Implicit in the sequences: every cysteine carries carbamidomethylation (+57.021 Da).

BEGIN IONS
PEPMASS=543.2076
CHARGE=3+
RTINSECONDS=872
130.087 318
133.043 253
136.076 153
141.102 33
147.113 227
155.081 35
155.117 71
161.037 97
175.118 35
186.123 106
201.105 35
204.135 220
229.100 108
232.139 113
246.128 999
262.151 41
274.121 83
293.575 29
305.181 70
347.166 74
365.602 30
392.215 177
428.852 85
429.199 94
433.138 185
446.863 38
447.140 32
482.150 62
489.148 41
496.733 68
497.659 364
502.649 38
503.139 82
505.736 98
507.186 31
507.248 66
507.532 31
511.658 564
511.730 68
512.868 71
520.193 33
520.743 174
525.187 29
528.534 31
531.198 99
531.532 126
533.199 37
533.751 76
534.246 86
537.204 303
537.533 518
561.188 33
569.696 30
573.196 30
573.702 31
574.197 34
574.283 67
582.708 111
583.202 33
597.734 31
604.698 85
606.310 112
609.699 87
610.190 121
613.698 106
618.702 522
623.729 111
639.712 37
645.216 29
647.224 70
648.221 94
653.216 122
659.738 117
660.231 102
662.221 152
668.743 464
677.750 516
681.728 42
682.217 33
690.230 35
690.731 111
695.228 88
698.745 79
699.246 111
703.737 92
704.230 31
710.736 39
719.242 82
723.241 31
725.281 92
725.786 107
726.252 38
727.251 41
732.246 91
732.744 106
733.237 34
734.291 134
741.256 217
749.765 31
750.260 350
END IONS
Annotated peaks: 147.113 y1; 204.135 y2; 305.181 y3; 392.215 y4; 606.310 y6; 597.734 y11^2; 677.750 y12^2; 734.291 y13^2; 274.121 b2; 130.087 y1-NH3; 186.123 y2-H2O; 668.743 y12-H2O^2; 725.281 y13-H2O^2; 133.043 a1; 246.128 a2; 537.204 p-H2O^3; 537.533 p-NH3^3; 136.076 immonium Y; 725.786 y13-H2O^2+i
Peptide call: CICNSGYEVDSTGK with a calcium ion in place of two protons (+37.947 Da) (unlocalised) (90%)
Precursor neutral mass: 1626.601 Da

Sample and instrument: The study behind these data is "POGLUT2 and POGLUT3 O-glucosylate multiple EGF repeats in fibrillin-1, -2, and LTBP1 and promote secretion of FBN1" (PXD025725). The sample material stems from Homo sapiens. The sample: strain: HEK293T; material: recombinant protein purified from conditioned medium; genotype: wild type; protein: FBN1 N-terminal fragment. Enzymatic digestion was performed using trypsin. Instrument used: Q Exactive. Fragmentation used: HCD.